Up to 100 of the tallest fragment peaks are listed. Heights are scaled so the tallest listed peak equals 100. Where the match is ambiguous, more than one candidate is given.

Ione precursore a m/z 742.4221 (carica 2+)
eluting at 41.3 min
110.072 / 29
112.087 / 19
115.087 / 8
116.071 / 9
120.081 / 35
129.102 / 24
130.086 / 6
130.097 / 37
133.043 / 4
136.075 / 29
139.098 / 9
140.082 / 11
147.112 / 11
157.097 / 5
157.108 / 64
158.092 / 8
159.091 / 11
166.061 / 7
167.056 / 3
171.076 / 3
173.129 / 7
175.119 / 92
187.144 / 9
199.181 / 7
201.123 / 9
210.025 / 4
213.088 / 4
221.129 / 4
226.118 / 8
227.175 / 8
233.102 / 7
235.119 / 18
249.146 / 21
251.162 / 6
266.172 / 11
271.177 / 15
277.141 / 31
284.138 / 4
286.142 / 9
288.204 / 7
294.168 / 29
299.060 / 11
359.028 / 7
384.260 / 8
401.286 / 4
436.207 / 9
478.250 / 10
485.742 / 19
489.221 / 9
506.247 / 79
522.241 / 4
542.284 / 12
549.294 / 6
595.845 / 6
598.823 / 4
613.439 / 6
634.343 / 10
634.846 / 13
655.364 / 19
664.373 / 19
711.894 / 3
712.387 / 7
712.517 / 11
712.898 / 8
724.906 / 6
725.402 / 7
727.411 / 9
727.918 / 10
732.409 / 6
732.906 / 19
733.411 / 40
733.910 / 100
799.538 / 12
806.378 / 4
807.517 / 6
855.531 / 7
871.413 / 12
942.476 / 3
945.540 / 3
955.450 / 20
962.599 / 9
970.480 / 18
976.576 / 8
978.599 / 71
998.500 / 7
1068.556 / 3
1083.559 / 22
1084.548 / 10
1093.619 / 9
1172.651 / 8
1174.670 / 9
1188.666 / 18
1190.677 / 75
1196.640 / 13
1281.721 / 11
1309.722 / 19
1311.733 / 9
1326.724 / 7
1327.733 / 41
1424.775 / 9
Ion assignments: no ion series assigned
Best hit: unidentified
Measured neutral mass: 1482.830 Da

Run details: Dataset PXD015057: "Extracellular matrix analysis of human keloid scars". The sample was prepared from Homo sapiens. Sample conditions: material: dermis (de-epithelialized skin); extract: 0.5 M sodium chloride (loosely bound ECM fraction). Cleavage enzyme: trypsin. Recorded on Q Exactive.